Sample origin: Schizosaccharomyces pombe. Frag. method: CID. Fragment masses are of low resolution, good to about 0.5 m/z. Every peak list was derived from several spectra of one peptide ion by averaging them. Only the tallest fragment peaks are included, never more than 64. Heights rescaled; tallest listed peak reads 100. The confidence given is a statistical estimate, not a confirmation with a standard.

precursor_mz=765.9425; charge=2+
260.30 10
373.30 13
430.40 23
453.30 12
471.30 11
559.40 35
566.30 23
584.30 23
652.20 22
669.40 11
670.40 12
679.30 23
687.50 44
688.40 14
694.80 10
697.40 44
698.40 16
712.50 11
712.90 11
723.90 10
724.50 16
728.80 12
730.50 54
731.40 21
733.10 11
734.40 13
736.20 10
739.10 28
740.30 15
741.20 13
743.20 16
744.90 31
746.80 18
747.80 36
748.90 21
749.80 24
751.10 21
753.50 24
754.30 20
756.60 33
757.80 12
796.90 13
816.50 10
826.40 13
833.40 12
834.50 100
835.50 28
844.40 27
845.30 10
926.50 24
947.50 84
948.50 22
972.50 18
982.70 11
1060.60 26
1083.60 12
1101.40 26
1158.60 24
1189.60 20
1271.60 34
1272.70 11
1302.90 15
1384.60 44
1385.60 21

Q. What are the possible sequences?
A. EVIEILFQEGLLK
Confidence: confident, 99%

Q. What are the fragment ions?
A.
m/z 260.30: y2
m/z 373.30: y3
m/z 430.40: y4
m/z 453.30: b4-H2O
m/z 471.30: b4
m/z 559.40: y5
m/z 566.30: b5-H2O
m/z 584.30: b5
m/z 652.20: y11++
m/z 669.40: y6-H2O or a6
m/z 670.40: y6-NH3
m/z 679.30: b6-H2O
m/z 687.50: y6
m/z 688.40: y6 isotope
m/z 697.40: b6
m/z 698.40: b6 isotope
m/z 756.60: precursor-H2O++
m/z 816.50: y7-H2O or a7
m/z 826.40: b7-H2O
m/z 834.50: y7
m/z 835.50: y7 isotope
m/z 844.40: b7
m/z 845.30: b7 isotope
m/z 947.50: y8
m/z 948.50: y8 isotope
m/z 972.50: b8
m/z 1060.60: y9
m/z 1083.60: b9-H2O
m/z 1101.40: b9
m/z 1158.60: b10
m/z 1189.60: y10
m/z 1271.60: b11
m/z 1272.70: b11 isotope
m/z 1302.90: y11
m/z 1384.60: b12
m/z 1385.60: b12 isotope

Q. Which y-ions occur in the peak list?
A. y2, y3, y4, y5, y6, y7, y8, y9, y10 and y11.